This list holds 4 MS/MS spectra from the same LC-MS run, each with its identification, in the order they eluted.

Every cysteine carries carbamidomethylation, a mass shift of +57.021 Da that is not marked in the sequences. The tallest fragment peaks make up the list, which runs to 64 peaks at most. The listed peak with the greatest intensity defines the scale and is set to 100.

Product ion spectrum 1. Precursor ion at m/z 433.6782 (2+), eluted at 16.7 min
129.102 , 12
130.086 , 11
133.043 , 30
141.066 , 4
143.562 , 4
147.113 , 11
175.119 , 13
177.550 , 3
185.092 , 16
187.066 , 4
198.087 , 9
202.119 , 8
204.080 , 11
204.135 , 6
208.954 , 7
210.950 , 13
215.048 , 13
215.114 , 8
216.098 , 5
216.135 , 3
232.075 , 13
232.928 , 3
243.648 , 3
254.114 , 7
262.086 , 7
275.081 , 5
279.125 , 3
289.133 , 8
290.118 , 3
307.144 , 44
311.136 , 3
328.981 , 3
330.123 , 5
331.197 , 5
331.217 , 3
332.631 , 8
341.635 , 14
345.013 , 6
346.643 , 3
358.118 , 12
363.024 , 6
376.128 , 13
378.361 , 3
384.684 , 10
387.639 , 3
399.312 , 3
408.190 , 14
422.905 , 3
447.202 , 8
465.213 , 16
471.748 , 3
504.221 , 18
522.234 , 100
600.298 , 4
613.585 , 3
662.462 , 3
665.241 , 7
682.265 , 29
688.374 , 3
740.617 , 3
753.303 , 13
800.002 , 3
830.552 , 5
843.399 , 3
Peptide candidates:
1. [Acetyl]-AACGGTCK [99%]
Peak identities:
y1-H2O	129.102
y1-NH3	130.086
C(cam) immonium	133.043
y1	147.113
b2	185.092
GGT-H2O internal	198.087
AC-CO internal	204.080
GGT internal	216.098
AC internal	232.075
TC internal	262.086
CGG internal	275.081
y2-H2O	289.133
y2-NH3	290.118
y2	307.144
y6-H2O 2+	332.631
y6 2+	341.635
CGGT internal	376.128
y3	408.190
y4-H2O	447.202
y4	465.213
y5-H2O	504.221
y5	522.234
y6-NH3	665.241
y6	682.265
y7	753.303

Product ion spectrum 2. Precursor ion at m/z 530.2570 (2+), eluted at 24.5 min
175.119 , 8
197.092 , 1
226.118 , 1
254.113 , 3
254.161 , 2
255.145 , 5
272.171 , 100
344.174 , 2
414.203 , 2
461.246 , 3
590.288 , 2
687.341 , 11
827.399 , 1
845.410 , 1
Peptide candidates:
1. [Acetyl]-ATGTPESQAR [99%]
Peak identities:
y1	175.119
b2-H2O	197.092
b3-H2O	254.113
y6 2+	344.174
y8-H2O 2+	414.203
y4	461.246
y5	590.288
y6	687.341
y8-H2O	827.399
y8	845.410

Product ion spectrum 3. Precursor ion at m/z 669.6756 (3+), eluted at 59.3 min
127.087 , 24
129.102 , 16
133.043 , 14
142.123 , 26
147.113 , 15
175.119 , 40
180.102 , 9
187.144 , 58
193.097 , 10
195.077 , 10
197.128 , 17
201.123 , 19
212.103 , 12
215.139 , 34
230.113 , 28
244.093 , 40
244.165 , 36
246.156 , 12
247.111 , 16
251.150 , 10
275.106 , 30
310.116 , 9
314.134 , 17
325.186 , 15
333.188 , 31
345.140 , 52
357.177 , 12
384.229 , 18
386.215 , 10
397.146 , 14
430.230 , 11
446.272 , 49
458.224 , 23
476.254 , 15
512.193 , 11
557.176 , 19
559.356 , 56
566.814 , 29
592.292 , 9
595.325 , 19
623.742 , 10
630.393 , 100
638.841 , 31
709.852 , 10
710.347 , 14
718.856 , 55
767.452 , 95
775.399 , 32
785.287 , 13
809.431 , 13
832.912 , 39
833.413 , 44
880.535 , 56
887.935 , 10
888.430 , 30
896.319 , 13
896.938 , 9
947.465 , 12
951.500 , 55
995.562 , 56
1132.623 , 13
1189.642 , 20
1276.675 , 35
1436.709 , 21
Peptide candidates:
1. ITQDICSGHDIHAILSAR [99%]
Peak identities:
C(cam) immonium	133.043
y1	175.119
a2	187.144
b2-H2O	197.128
LS internal	201.123
TQ-H2O internal	212.103
b2	215.139
TQ internal	230.113
QD internal	244.093
y2	246.156
IH internal	251.150
GHD internal	310.116
b3-H2O	325.186
y3	333.188
TQD internal	345.140
QDI internal	357.177
y7 2+	384.229
SGHD internal	397.146
a4	430.230
y4	446.272
b4	458.224
y5	559.356
y10 2+	566.814
y11 2+	595.325
y6	630.393
y12 2+	638.841
y13-H2O 2+	709.852
y13-NH3 2+	710.347
y13 2+	718.856
y7	767.452
y14 2+	775.399
y15 2+	832.912
y15 2+ M+1	833.413
y8	880.535
y16-H2O 2+	887.935
y16-NH3 2+	888.430
y16 2+	896.938
y17 2+	947.465
y9	995.562
y10	1132.623
y11	1189.642
y12	1276.675
y13	1436.709

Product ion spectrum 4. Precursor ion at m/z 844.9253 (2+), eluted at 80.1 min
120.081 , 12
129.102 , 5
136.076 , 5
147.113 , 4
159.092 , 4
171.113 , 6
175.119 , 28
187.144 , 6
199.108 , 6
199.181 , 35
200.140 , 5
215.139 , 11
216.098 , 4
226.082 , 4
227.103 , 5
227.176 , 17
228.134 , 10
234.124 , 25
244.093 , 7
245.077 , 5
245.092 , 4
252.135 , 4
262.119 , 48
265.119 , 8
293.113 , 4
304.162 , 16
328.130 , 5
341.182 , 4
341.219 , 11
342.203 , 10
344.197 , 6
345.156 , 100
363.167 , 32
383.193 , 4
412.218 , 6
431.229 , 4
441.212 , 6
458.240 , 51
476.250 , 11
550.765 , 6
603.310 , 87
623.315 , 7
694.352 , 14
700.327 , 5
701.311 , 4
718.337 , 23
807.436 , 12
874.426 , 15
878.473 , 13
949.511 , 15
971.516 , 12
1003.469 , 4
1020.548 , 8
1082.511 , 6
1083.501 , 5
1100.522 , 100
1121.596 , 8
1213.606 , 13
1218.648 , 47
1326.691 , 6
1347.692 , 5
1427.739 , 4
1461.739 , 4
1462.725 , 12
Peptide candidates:
1. NFTLIPEGVN[Deamidated]GIEER [99%]
Peak identities:
F immonium	120.081
GI internal	171.113
y1	175.119
TL-CO internal	187.144
PE-CO internal	199.108
LI-CO internal	199.181
TL internal	215.139
PE internal	227.103
LI internal	227.176
a2	234.124
b2-NH3	245.092
b2	262.119
y2	304.162
b3-H2O	345.156
b3	363.167
PEGV internal	383.193
b4-H2O	458.240
b4	476.250
y10 2+	550.765
y5	603.310
y6-H2O	700.327
y6-NH3	701.311
y6	718.337
y8	874.426
b9	971.516
y9	1003.469
y10-H2O	1082.511
y10-NH3	1083.501
y10	1100.522
y11	1213.606
y12	1326.691
y13	1427.739

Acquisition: Species of origin: Homo sapiens. Sample conditions: clinical group: histologically normal; time: fetal; material: brain; extract: basic reversed-phase peptide fractionation; method: basic reversed-phase fractionation, LTQ Orbitrap Elite; fraction: 17. The spectra were recorded with HCD fragmentation.